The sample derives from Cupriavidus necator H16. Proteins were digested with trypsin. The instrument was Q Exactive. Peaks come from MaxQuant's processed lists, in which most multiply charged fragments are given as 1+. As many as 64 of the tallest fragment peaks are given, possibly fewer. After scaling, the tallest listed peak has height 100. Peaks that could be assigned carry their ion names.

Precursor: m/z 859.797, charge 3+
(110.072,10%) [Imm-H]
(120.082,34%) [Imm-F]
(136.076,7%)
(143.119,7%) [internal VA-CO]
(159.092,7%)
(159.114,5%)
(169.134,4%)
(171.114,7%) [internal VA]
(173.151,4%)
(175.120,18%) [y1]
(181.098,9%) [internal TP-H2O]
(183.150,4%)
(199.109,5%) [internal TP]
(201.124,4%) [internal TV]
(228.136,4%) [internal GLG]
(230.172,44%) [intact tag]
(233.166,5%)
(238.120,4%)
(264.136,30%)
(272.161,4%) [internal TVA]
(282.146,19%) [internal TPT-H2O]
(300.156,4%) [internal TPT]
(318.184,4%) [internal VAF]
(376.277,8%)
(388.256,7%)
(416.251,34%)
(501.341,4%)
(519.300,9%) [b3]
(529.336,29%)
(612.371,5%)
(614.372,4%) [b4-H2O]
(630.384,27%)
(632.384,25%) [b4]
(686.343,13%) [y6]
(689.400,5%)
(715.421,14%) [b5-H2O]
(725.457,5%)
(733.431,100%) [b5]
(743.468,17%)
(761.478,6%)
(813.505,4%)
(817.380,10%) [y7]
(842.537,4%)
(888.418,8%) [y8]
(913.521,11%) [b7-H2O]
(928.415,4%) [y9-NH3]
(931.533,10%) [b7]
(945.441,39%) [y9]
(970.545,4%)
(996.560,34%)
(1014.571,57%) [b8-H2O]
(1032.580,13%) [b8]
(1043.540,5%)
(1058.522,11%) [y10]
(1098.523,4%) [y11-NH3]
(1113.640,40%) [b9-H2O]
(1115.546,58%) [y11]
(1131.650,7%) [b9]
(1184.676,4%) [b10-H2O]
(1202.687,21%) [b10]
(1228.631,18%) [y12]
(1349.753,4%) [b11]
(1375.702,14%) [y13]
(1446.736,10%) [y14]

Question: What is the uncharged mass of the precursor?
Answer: Applying (m/z − 1.00728) × 3 yields 2576.369 Da.

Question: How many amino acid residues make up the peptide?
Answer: 23 residues.

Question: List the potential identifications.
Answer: [TMT6plex]-STTLTPTTVAFIGLGAMGSHMVR - firm, 99%

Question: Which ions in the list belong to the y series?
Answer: y1, y6, y7, y8, y9, y10, y11, y12, y13 and y14.

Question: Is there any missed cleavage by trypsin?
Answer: None present.